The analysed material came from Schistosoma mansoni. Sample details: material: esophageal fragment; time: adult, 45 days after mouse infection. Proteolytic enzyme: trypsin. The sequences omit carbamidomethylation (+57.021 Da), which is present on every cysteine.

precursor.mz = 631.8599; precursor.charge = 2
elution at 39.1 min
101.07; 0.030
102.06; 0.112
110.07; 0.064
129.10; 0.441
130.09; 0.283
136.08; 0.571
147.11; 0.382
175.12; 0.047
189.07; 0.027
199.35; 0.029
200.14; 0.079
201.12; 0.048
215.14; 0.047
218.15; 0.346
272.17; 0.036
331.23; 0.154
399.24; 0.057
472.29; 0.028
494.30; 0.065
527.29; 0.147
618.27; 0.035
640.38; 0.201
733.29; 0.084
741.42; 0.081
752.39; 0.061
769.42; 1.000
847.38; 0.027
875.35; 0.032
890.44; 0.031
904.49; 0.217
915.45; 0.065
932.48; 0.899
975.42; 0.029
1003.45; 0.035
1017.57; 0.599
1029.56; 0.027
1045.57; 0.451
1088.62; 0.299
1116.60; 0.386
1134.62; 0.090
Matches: {"RLEQIEYLAK": "99%"}
Formula: C57H95N15O17 | Precursor error: +1.7 ppm | Bond coverage: 7 of 9 | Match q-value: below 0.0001 | Taxon: Schistosoma mansoni | Residues the ladder does not order: R1-E3
Fragment matches: 101.07 [imm Q]; 102.06 [imm E]; 129.10 [y(1)-H2O]; 130.09 [y(1)-NH3]; 136.08 [imm Y]; 147.11 [y(1)]; 200.14 [y(2)-H2O]; 201.12 [y(2)-NH3]; 218.15 [y(2)]; 331.23 [y(3)]; 399.24 [b(3)]; 494.30 [y(4)]; 527.29 [b(4)]; 640.38 [b(5)]; 741.42 [a(6)]; 752.39 [b(6)-NH3]; 769.42 [b(6)]; 904.49 [a(7)]; 915.45 [b(7)-NH3]; 932.48 [b(7)]; 1017.57 [a(8)]; 1045.57 [b(8)]; 1088.62 [a(9)]; 1116.60 [b(9)]